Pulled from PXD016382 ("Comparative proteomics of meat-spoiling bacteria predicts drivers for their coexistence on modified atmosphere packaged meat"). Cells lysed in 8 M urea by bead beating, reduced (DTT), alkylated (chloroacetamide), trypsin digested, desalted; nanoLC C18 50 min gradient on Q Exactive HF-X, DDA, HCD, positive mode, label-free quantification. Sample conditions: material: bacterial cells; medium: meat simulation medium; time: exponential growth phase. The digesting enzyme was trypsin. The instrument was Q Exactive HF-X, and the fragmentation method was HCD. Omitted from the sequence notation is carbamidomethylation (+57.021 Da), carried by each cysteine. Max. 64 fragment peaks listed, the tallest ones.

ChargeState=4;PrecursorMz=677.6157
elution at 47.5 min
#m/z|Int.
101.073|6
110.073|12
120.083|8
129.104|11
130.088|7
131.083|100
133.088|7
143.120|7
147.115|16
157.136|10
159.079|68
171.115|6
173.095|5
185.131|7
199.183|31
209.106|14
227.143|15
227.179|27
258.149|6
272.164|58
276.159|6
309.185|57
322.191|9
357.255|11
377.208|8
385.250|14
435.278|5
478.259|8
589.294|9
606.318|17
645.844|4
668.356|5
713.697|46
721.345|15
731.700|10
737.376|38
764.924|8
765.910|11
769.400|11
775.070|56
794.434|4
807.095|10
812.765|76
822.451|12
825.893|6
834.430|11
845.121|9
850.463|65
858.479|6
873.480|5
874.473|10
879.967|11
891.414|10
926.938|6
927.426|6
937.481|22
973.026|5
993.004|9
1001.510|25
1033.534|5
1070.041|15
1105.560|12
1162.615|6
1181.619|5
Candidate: SALLIAHQDDINRVQAQLDQTTEK
Match probability: 0.99
Modified residues: none | Formula: C114H191N35O41 | Calculated mass: 2706.3937 Da | Mass error: +14.8 ppm | Explained intensity: 80% | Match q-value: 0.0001
What each peak is:
101.073,Q immonium
110.073,H immonium
129.104,y1-H2O
130.088,y1-NH3
131.083,a2
147.115,y1
157.136,int. AL-CO
159.079,b2
185.131,int. AL
199.183,int. LL-CO
209.106,int. AH
227.179,int. LL
258.149,y2-H2O
272.164,b3
276.159,y2
322.191,int. IAH
357.255,a4
377.208,y3
385.250,b4
435.278,int. LIAH
478.259,y4
589.294,y5-NH3
606.318,y5
713.697,y18 3+
721.345,y6
737.376,y19 3+
764.924,b14-H2O 2+
765.910,y13 2+
775.070,y20 3+
812.765,y21 3+
822.451,y14 2+
834.430,y7
850.463,y22 3+
873.480,b16 2+
879.967,y15 2+
937.481,y16 2+
993.004,y17-NH3 2+
1001.510,y17 2+
1033.534,y9
1070.041,y18 2+
1105.560,y19 2+